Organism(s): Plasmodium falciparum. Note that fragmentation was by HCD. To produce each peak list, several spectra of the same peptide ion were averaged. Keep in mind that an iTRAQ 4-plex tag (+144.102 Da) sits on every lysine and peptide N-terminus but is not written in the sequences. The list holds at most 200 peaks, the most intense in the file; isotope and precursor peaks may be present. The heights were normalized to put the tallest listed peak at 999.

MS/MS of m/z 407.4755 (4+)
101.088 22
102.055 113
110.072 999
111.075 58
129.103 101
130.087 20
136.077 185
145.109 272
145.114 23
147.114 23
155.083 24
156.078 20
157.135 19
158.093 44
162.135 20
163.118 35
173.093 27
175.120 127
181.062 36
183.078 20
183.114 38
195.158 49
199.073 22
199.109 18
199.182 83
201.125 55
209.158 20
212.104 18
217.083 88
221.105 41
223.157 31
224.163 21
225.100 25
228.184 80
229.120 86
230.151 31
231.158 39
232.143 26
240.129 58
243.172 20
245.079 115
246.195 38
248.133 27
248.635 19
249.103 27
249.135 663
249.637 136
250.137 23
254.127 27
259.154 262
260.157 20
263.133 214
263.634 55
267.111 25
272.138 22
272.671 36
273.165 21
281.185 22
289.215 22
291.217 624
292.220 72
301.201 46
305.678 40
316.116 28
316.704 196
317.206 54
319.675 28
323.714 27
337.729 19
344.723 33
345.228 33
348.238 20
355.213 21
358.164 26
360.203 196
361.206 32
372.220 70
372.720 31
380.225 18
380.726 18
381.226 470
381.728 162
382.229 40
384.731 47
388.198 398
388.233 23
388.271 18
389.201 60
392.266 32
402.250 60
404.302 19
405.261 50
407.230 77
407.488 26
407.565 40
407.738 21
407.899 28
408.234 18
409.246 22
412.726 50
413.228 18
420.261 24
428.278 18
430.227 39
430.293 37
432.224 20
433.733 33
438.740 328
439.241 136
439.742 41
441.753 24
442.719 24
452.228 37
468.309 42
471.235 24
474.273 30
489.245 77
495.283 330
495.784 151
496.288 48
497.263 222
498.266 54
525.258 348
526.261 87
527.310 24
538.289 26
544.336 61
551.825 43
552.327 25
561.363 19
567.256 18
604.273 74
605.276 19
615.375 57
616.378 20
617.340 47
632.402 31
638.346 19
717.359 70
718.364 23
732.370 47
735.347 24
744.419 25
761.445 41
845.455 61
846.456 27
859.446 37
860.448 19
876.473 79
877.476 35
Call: NEHIIDEANRK, almost certain
Mods: only the fixed ones
Chemical formula: C63[13C]6H115N21[15N]2O22
Theoretical neutral mass: 1625.8729 Da
Bonds covered: 9 of 10
Fragment annotation: [(110.072, "immonium H"), (291.217, "y1"), (381.226, "y5++"), (388.198, "b2"), (525.258, "b3"), (495.283, "y7++"), (438.740, "y6++"), (145.109, "intact tag"), (259.154, "b1"), (497.263, "a3"), (263.133, "b3++"), (316.704, "y4++"), (360.203, "a2"), (381.728, "y5++ isotope"), (495.784, "y7++ isotope"), (439.241, "y6++ isotope"), (245.079, "internal-DE"), (102.055, "immonium E"), (217.083, "internal-DE-CO"), (526.261, "b3 isotope"), (229.120, "internal-ID"), (876.473, "y6"), (489.245, "b7-H2O++"), (292.220, "y1 isotope"), (372.220, "y5-H2O++"), (544.336, "y3-NH3"), (389.201, "b2 isotope"), (111.075, "immonium H isotope"), (615.375, "y4-NH3"), (201.125, "internal-ID-CO"), (263.634, "b3++ isotope"), (498.266, "a3 isotope"), (317.206, "y4++ isotope"), (496.288, "y7++ 2nd isotope"), (551.825, "y8++"), (439.742, "y6++ 2nd isotope"), (761.445, "y5"), (382.229, "y5++ 2nd isotope"), (430.227, "y6-NH3++"), (231.158, "a1"), (859.446, "y6-NH3"), (430.293, "y2-NH3"), (272.671, "y3-NH3++"), (877.476, "y6 isotope"), (433.733, "b6++"), (361.206, "a2 isotope"), (632.402, "y4"), (372.720, "y5-H2O++ isotope"), (316.116, "internal-DEA"), (319.675, "b4++"), (249.103, "internal-EH-H2O"), (254.127, "b3-H2O++"), (358.164, "internal-IDE"), (552.327, "y8++ isotope"), (744.419, "y5-NH3"), (267.111, "internal-EH"), (471.235, "internal-EANR"), (281.185, "y3++"), (260.157, "b1 isotope"), (616.378, "y4-NH3 isotope"), (638.346, "b4"), (561.363, "y3"), (860.448, "y6-NH3 isotope")]